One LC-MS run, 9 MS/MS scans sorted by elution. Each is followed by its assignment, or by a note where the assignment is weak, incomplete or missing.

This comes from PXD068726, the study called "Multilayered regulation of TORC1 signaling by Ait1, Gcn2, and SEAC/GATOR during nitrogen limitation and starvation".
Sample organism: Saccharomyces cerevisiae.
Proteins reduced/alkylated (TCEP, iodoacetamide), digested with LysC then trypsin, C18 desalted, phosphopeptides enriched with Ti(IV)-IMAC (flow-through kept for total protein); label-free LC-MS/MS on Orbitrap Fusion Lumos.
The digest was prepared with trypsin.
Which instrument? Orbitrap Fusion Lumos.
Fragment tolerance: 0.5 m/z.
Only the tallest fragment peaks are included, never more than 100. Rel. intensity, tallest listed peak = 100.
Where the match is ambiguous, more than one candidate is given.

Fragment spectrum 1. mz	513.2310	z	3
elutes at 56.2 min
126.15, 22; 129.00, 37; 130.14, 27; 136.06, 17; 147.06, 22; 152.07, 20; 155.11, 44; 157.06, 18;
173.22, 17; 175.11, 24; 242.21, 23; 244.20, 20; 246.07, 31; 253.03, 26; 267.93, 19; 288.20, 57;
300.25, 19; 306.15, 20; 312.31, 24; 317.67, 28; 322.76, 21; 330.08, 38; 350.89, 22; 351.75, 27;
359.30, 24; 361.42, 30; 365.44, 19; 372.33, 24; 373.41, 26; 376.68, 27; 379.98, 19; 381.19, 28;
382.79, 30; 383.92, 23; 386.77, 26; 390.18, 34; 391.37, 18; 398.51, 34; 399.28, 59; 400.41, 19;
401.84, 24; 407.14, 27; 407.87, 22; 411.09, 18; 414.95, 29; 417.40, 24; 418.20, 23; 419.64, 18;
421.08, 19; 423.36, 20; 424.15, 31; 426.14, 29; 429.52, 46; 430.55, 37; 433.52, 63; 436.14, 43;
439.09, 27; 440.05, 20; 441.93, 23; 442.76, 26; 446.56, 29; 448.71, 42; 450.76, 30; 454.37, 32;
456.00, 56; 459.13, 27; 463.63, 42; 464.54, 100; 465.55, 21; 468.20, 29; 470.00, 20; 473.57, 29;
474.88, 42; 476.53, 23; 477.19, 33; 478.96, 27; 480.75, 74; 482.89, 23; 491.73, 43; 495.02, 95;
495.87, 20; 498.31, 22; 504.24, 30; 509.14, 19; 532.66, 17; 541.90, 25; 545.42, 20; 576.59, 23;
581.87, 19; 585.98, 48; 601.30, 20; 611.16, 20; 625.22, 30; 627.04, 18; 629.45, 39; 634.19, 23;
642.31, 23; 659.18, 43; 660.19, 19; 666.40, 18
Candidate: S(+79.97)LSSTGEHNQELR [90%]; else SLS(+79.97)STGEHNQELR [5%]
Fragment annotation, taking the likeliest candidate: 480.75 p-H3PO4^3; 288.20 y2; 585.98 y10^2; 491.73 y8^2; 659.18 y5; 463.63 y7^2; 629.45 y11^2; 398.51 y6^2; 175.11 y1; 545.42 y4; 660.19 y5 13C

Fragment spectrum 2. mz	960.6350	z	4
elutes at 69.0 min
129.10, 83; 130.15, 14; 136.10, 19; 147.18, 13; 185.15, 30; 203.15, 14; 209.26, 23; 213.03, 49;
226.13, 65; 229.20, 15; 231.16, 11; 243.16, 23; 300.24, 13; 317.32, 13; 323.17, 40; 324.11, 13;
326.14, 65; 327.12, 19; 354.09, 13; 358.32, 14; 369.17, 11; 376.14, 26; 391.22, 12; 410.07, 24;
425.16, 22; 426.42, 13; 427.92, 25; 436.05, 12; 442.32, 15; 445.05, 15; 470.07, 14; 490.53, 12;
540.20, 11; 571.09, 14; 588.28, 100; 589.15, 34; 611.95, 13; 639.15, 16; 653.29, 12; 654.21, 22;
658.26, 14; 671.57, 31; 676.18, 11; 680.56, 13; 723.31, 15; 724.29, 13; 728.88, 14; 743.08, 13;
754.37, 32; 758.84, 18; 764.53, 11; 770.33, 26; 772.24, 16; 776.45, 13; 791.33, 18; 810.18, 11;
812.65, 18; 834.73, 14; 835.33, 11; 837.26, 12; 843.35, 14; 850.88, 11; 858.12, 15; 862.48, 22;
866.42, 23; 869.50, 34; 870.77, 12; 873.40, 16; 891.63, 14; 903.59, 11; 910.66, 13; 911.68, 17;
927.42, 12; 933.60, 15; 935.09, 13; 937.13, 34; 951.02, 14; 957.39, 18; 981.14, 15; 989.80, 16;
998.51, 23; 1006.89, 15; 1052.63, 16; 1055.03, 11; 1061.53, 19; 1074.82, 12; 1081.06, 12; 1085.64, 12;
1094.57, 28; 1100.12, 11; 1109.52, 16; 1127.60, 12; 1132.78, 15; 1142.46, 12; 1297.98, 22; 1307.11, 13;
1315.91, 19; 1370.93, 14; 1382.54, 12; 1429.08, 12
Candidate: SDNKPDIVEEET(+79.97)EENKEDDS(+79.97)NNDKESTPDNDK [30%]; else SDNKPDIVEEETEENKEDDSNNDKES(+79.97)T(+79.97)PDNDK [25%]; else SDNKPDIVEEET(+79.97)EENKEDDSNNDKEST(+79.97)PDNDK [15%]; else SDNKPDIVEEET(+79.97)EENKEDDSNNDKES(+79.97)TPDNDK [10%]
Fragment annotation, taking the likeliest candidate: 588.28 y5; 129.10 y1-H2O; 589.15 y5 13C; 869.50 b8; 185.15 b2-H2O; 376.14 y3; 770.33 b7; 998.51 b9; 1109.52 b10-H2O; 203.15 b2; 147.18 y1; 776.45 y7; 1127.60 b10

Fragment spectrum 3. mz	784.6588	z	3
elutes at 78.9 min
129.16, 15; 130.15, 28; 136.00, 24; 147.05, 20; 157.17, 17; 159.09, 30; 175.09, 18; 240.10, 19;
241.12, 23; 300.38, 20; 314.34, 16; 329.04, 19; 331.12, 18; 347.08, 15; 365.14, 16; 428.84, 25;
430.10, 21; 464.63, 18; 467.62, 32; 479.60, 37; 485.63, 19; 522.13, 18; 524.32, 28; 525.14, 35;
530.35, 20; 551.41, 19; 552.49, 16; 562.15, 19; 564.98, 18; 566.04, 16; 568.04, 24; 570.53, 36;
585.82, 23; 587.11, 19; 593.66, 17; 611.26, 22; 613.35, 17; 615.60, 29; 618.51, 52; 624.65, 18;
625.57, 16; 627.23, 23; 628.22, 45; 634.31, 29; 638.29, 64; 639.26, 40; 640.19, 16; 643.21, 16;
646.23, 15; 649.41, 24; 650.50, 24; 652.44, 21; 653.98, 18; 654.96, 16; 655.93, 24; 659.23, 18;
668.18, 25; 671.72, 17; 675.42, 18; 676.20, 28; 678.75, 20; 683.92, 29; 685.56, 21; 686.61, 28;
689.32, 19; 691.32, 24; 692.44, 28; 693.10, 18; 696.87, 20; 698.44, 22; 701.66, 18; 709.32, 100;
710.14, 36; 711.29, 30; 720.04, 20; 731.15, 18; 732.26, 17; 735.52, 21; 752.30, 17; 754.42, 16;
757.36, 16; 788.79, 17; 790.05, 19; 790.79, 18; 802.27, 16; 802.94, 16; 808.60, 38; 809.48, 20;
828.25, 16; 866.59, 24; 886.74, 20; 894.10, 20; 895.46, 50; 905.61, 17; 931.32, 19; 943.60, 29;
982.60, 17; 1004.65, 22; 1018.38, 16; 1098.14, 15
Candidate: S(+79.97)DSGVHS(+79.97)PITDNSSVASSTTSR [25%]; else SDSGVHS(+79.97)PIT(+79.97)DNSSVASSTTSR [25%]; else SDS(+79.97)GVHS(+79.97)PITDNSSVASSTTSR [15%]; else S(+79.97)DSGVHSPIT(+79.97)DNSSVASSTTSR [10%]
Fragment annotation, taking the likeliest candidate: 709.32 y7; 638.29 y6; 895.46 y9; 808.60 y8; 710.14 y7 13C; 809.48 y8 13C; 329.04 b4-H3PO4; 551.41 y5; 175.09 y1; 752.30 p-H3PO4^3; 982.60 y10

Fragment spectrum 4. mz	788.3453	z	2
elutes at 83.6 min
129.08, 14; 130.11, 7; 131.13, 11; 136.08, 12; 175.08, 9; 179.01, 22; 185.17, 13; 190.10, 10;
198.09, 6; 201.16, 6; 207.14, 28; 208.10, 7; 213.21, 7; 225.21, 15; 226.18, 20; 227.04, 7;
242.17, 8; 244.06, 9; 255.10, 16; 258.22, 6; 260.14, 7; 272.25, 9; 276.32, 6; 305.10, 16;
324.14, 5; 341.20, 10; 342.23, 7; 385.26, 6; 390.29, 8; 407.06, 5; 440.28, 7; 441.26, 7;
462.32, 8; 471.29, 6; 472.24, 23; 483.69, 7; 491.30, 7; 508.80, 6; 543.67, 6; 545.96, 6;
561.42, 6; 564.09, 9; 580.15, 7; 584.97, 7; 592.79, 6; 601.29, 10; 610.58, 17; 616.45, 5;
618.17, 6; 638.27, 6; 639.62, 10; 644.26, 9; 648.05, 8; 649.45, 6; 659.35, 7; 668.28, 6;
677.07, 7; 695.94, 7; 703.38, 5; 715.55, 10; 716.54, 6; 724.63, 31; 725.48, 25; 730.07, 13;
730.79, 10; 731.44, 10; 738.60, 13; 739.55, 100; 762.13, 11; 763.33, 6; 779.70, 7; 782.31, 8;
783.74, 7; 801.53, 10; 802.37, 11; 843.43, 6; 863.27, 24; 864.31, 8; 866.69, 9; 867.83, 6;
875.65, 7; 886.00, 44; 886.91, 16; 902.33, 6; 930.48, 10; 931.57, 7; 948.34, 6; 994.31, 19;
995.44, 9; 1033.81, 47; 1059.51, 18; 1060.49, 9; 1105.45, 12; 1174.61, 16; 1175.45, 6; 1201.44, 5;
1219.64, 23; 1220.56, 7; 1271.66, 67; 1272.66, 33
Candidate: S(+79.97)HPDEESLESLPR [99%]
Fragment annotation: 739.55 p-H3PO4^2; 1271.66 y11; 1272.66 y11 13C; 207.14 b2-H3PO4; 472.24 y4; 1059.51 y9; 255.10 y2-NH3; 1174.61 y10; 305.10 b2; 801.53 y7; 601.29 y5; 930.48 y8; 272.25 y2; 1060.49 y9 13C; 175.08 y1; 931.57 y8 13C; 385.26 y3; 618.17 a5; 1175.45 y10 13C

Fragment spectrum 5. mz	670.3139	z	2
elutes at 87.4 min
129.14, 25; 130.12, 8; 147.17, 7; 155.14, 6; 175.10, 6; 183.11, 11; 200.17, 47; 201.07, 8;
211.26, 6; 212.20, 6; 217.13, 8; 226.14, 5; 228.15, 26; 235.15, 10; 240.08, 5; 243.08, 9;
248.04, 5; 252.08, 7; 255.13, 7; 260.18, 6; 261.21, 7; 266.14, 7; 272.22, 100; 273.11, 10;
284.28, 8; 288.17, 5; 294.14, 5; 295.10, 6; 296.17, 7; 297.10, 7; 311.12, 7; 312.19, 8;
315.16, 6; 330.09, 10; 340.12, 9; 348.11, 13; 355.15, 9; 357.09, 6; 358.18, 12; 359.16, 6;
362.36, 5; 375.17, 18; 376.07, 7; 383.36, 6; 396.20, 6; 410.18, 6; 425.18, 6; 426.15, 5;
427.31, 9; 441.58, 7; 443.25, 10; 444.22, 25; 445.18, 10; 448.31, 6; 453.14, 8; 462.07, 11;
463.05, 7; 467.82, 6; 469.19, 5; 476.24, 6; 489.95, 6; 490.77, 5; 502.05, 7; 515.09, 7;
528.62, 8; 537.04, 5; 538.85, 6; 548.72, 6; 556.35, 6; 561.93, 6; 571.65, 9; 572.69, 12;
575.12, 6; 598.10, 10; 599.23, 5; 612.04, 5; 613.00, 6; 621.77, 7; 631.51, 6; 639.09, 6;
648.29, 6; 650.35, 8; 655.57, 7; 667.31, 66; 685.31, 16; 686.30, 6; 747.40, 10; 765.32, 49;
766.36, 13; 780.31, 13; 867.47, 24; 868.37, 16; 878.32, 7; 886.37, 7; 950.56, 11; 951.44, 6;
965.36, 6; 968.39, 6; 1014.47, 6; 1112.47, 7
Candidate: NLM(+15.99)SLPTNT(+79.97)PR [98%]
Fragment annotation: 272.22 y2; 667.31 y6-H3PO4; 765.32 y6; 200.17 a2; 228.15 b2; 444.22 b4-H2O; 867.47 y8-H3PO4; 375.17 b3; 868.37 y8-H3PO4 13C; 766.36 y6 13C; 780.31 y7-H3PO4; 358.18 b3-NH3; 462.07 b4; 747.40 y6-H2O; 355.15 y3-H3PO4; 453.14 y3; 650.35 y5-H2O; 255.13 y2-NH3; 1112.47 y9; 878.32 y7; 175.10 y1; 965.36 y8; 1014.47 y9-H3PO4; 357.09 b3-H2O; 469.19 y4-H3PO4

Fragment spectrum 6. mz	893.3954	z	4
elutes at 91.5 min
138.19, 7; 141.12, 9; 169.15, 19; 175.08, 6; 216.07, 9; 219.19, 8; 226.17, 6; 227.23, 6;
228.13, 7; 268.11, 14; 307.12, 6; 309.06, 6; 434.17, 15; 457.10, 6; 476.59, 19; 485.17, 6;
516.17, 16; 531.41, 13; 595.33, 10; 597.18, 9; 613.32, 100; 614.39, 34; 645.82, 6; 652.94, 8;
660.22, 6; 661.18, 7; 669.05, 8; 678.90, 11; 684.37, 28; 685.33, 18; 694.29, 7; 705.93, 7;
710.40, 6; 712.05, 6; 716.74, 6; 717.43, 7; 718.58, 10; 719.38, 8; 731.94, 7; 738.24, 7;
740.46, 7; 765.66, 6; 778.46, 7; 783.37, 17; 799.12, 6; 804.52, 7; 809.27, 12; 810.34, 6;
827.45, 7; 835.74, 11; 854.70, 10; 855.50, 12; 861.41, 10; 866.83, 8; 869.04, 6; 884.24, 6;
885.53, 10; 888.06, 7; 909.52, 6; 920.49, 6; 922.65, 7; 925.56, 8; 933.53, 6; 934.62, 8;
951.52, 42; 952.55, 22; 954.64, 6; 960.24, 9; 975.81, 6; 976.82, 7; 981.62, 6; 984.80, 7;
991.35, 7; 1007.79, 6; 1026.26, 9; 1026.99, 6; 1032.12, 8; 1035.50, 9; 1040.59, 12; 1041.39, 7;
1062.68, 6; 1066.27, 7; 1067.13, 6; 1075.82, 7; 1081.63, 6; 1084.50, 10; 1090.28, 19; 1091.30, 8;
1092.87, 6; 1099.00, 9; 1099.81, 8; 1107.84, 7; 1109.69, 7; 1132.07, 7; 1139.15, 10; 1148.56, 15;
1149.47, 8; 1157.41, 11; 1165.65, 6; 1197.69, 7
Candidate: AM(+15.99)NTPEGKNES(+79.97)FHDNLS(+79.97)ESQVQPAVAPPNTGK [55%]; else AM(+15.99)NTPEGKNES(+79.97)FHDNLSES(+79.97)QVQPAVAPPNTGK [20%]; else AM(+15.99)NTPEGKNESFHDNLS(+79.97)ES(+79.97)QVQPAVAPPNTGK [15%]
Fragment annotation, taking the likeliest candidate: 613.32 y6; 951.52 y10; 614.39 y6 13C; 684.37 y7; 952.55 y10 13C; 783.37 y8; 516.17 y5; 434.17 b4; 1040.59 b18-H3PO4^2; 1157.41 b11-H3PO4; 835.74 b15-H3PO4^2; 595.33 y6-H2O; 652.94 b12-H3PO4^2; 219.19 b2; 1197.69 b21-H3PO4^2; 660.22 b6; 975.81 b17-H3PO4^2; 933.53 y10-H2O

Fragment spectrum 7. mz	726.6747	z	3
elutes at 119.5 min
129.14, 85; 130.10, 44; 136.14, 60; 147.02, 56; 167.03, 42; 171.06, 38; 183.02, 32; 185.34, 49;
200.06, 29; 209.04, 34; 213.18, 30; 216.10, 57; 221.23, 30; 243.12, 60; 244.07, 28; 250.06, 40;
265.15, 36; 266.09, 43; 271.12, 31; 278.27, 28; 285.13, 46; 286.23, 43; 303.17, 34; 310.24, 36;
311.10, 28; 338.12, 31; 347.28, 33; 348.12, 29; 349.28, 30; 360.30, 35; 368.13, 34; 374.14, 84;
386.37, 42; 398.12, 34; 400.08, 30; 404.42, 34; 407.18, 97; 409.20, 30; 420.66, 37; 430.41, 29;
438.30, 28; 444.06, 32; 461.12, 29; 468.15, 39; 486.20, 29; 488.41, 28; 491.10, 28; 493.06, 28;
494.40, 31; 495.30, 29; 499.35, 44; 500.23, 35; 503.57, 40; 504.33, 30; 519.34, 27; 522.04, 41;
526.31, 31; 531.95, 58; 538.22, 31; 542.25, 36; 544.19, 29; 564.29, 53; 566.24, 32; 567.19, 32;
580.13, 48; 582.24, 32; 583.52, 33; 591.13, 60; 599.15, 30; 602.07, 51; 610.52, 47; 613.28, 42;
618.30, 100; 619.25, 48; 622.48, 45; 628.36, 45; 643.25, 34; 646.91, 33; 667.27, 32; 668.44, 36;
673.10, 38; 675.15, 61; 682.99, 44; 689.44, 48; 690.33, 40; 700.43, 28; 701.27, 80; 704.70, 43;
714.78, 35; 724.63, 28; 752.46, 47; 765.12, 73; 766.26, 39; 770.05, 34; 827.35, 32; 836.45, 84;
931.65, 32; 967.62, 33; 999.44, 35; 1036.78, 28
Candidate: TNSAISQS(+79.97)PVNYAFPNPYK [75%]; else TNSAIS(+79.97)QSPVNYAFPNPYK [20%]
Fragment annotation, taking the likeliest candidate: 618.30 y5; 407.18 y3; 374.14 b4; 836.45 y7; 136.14 imm. Y; 216.10 b2; 147.02 y1; 619.25 y5 13C; 310.24 y2; 999.44 y8; 303.17 b3

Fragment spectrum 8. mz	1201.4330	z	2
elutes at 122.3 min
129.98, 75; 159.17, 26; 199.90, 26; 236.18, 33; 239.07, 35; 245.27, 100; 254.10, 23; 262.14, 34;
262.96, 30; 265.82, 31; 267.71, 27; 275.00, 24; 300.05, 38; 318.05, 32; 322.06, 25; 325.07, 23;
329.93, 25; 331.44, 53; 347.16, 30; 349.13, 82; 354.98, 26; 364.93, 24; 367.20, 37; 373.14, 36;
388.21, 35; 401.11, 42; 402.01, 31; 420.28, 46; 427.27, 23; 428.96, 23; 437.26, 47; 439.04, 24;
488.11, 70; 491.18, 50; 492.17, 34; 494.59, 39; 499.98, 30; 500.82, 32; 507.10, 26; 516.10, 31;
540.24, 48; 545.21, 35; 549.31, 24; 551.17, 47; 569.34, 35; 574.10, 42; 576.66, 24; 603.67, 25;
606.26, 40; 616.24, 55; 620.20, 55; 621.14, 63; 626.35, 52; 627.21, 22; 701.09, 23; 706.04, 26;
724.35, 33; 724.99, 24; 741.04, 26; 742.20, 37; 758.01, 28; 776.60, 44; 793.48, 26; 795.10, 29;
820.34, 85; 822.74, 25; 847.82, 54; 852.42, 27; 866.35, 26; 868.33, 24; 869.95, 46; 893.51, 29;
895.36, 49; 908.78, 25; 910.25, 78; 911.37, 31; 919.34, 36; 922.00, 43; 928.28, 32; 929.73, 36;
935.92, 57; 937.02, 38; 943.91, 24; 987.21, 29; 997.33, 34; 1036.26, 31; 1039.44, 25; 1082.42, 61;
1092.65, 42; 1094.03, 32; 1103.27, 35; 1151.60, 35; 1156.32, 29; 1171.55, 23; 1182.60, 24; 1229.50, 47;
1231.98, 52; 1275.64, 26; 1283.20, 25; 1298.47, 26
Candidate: ES(+79.97)DEDSDADEFFDAEEAASDK [65%]; else ESDEDS(+79.97)DADEFFDAEEAASDK [25%]
Fragment annotation, taking the likeliest candidate: 820.34 y8; 349.13 y3; 1082.42 y10; 620.20 y6; 491.18 y5; 1229.50 y11; 420.28 y4; 262.14 y2

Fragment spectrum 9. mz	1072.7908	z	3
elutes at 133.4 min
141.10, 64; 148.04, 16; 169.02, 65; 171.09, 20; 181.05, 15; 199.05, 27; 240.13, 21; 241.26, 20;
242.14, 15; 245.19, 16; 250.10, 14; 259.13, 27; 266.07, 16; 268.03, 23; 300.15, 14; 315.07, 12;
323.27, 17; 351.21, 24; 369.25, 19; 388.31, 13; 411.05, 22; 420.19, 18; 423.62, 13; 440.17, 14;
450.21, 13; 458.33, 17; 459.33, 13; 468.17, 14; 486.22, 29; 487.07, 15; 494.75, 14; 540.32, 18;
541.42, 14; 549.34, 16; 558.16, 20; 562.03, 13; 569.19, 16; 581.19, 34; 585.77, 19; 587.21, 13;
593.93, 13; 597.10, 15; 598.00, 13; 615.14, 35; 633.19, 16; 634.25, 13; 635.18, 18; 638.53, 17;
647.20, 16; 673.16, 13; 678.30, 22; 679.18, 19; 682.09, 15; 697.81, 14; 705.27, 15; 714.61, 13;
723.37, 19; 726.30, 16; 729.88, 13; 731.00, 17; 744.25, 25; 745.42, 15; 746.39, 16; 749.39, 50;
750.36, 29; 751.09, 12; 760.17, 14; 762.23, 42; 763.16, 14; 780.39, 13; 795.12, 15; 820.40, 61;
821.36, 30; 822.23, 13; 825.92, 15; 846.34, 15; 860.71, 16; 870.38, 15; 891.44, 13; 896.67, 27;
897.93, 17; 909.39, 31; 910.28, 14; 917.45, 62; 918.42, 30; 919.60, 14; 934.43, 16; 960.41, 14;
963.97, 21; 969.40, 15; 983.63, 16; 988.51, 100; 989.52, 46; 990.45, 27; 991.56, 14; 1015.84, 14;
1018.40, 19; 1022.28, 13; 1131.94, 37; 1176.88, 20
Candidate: APPPKEEPAAPT(+79.97)STATNMFSALM(+15.99)GESDDEE [20%]; else APPPKEEPAAPTS(+79.97)TATNM(+15.99)FSALMGESDDEE [15%]; else APPPKEEPAAPTSTATNM(+15.99)FSALMGES(+79.97)DDEE [15%]; else APPPKEEPAAPTST(+79.97)ATNM(+15.99)FSALMGESDDEE [10%]
Fragment annotation, taking the likeliest candidate: 988.51 b10; 169.02 b2; 141.10 a2; 917.45 b9; 749.39 b7; 989.52 b10 13C; 918.42 b9 13C; 750.36 b7 13C; 259.13 y2-H2O; 723.37 y6; 148.04 y1; 266.07 b3; 846.34 b8; 494.75 b10^2; 714.61 b15-H3PO4^2; 780.39 y7